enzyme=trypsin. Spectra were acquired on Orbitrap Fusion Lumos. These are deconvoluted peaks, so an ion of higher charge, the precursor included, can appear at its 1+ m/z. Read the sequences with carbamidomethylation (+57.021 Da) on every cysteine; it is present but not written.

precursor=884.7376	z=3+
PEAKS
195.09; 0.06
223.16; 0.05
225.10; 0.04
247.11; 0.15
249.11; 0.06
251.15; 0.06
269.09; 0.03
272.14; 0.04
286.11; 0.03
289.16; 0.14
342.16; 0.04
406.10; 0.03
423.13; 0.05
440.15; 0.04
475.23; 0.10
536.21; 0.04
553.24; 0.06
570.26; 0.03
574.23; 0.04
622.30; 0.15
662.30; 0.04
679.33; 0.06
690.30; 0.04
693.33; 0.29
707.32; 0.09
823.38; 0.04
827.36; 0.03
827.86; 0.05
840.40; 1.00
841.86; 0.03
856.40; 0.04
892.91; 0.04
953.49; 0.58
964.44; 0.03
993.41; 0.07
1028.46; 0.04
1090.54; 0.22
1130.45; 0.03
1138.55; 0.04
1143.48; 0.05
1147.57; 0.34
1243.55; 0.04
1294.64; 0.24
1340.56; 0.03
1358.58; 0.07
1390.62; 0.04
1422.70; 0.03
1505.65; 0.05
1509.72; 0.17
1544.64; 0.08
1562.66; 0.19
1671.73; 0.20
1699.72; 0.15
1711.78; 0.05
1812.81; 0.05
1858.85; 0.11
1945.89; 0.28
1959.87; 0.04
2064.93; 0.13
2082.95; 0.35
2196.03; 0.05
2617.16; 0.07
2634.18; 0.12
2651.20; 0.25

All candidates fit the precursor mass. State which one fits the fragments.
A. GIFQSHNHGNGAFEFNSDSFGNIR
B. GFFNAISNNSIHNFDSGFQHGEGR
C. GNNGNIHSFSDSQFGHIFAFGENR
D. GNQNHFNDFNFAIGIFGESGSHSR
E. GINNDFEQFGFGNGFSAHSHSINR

GNNGNIHSFSDSQFGHIFAFGENR, labeled C. Matches among the b and y ions: 1 for A, 0 for B, 28 for C, 1 for D and 1 for E.

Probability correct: 0.99
Peak annotations: [(289.16, "y2+"), (475.23, "y4+"), (622.30, "y5+"), (693.33, "y6+"), (840.40, "y7+"), (953.49, "y8+"), (1090.54, "y9+"), (1147.57, "y10+"), (1294.64, "y11+"), (1422.70, "y12+"), (1509.72, "y13+"), (1711.78, "y15+"), (856.40, "y15++"), (1858.85, "y16+"), (1945.89, "y17+"), (2082.95, "y18+"), (2196.03, "y19+"), (286.11, "b3+"), (570.26, "b6+"), (707.32, "b7+"), (1028.46, "b10+"), (1143.48, "b11+"), (1358.58, "b13+"), (1505.65, "b14+"), (1562.66, "b15+"), (1699.72, "b16+"), (1812.81, "b17+"), (1959.87, "b18+"), (272.14, "y2-NH3+"), (823.38, "y7-NH3+"), (964.44, "y17-H2O++"), (2064.93, "y18-H2O+"), (269.09, "b3-NH3+"), (440.15, "b5-NH3+"), (553.24, "b6-NH3+"), (690.30, "b7-NH3+"), (1340.56, "b13-H2O+"), (841.86, "b16-NH3++"), (679.33, "a7+"), (1671.73, "a16+"), (195.09, "int(GH)"), (223.16, "int(IH-CO)"), (225.10, "int(HS)"), (251.15, "int(IH)"), (342.16, "int(FGH)")]